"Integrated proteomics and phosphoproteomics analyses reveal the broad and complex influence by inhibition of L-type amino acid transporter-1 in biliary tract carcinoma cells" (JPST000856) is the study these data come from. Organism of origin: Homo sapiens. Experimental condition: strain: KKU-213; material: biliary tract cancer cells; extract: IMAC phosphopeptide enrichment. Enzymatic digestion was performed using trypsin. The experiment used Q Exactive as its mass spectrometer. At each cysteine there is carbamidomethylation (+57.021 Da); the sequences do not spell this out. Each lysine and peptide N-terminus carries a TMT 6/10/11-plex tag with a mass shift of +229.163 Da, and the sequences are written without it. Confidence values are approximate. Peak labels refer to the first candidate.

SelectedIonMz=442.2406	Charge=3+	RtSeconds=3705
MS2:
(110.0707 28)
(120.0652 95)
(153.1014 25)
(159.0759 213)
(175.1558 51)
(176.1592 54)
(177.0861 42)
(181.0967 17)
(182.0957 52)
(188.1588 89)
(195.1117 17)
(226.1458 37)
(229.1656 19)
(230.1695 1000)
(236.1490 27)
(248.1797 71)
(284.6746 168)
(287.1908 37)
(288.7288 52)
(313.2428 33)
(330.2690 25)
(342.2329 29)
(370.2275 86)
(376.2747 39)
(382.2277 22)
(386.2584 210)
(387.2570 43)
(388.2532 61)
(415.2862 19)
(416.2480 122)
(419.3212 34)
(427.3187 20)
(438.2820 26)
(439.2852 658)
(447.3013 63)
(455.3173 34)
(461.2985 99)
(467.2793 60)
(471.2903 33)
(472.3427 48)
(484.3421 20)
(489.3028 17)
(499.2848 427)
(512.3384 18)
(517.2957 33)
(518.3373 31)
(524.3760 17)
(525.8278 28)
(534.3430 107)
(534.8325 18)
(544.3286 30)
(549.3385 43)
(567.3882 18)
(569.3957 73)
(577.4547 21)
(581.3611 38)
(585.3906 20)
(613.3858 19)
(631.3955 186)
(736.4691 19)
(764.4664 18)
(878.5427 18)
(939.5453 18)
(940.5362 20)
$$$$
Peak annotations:
y1: 120.0652
y2: 177.0861
y3: 534.3430
y4: 631.3955
b1: 416.2480
y2-H2O: 159.0759
y4-H2O: 613.3858
b2-H3PO4: 499.2848
b5-H3PO4++: 525.8278
a1: 388.2532
int PKG: 512.3384
intact tag: 230.1695
Top candidate: WT(ph)PPKGT
Estimated probability: 0.99
Modified residues: phosphorylation on T2; Error: +0.4 ppm; Matched intensity: 45%; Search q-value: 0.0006; Protein's organism: Homo sapiens